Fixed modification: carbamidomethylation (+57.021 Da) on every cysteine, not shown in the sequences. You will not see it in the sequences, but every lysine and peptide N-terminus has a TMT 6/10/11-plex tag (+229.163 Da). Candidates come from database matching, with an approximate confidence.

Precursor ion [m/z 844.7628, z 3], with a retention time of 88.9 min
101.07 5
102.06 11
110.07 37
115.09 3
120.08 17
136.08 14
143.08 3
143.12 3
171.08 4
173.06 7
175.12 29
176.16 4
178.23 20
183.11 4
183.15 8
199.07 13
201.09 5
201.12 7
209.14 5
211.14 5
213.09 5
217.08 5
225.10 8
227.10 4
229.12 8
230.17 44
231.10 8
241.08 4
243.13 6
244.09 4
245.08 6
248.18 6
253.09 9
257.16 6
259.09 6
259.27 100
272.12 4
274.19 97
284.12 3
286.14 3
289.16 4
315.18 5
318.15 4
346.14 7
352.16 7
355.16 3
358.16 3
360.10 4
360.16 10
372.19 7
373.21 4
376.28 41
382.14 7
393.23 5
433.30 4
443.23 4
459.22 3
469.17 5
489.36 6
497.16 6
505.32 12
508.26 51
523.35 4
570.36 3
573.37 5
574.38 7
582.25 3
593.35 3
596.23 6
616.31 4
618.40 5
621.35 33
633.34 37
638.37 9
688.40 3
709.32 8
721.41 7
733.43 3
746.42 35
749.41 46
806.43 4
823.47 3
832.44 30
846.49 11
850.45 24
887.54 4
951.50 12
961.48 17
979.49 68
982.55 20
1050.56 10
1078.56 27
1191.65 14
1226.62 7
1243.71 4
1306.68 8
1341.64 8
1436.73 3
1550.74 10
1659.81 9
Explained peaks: imm Q at 101.07 | imm E at 102.06 | imm H at 110.07 | imm F at 120.08 | imm Y at 136.08 | y(1) at 175.12 | internal LP-CO at 183.15 | internal DL-CO at 201.12 | internal LP at 211.14 | internal TE-H2O at 213.09 | internal N[Deamidated]E-CO at 217.08 | internal DH-CO at 225.10 | internal DL at 229.12 | cleaved tag at 230.17 | internal TE at 231.10 | internal N[Deamidated]E at 245.08 | internal DH at 253.09 | y(2)-NH3 at 257.16 | y(2) at 274.19 | internal DHV at 352.16 | internal LN[Deamidated]E at 358.16 | internal N[Deamidated]ED at 360.10 | internal PFD at 360.16 | y(3)-NH3 at 372.19 | internal EDH at 382.14 | b(1) at 393.23 | internal PFDV at 459.22 | internal N[Deamidated]EDH at 497.16 | b(2) at 508.26 | a(3) at 593.35 | y(5)-NH3 at 616.31 | b(3) at 621.35 | y(5) at 633.34 | a(4) at 721.41 | y(6) at 746.42 | b(4) at 749.41 | b(5)-H2O at 832.44 | b(5) at 850.45 | a(6) at 951.50 | b(6)-H2O at 961.48 | b(6) at 979.49 | y(8) at 982.55 | b(7) at 1078.56 | b(8) at 1191.65 | y(10) at 1226.62 | b(9) at 1306.68 | y(11) at 1341.64 | b(11) at 1550.74
Proposed sequence: YDLQTEVLN[Deamidated]EDHVLPFDVR
Probability: 0.99
Also possible: -
PTMs: deamidation on N9 | Monoisotopic mass: 2531.2747 Da | Mass error: -3.2 ppm | Matched intensity: 67% | Cleavages seen: 14 of 18 | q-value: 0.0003 | Protein's organism: Bacillus subtilis | Measured neutral mass: 2531.267 Da

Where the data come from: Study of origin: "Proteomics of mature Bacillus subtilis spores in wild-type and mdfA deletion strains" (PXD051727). The sample originates from Bacillus subtilis PY79. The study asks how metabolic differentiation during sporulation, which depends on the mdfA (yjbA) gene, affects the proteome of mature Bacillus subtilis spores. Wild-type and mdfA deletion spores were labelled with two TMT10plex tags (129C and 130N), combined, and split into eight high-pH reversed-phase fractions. Digestion protease: trypsin. Instrument: Orbitrap Fusion.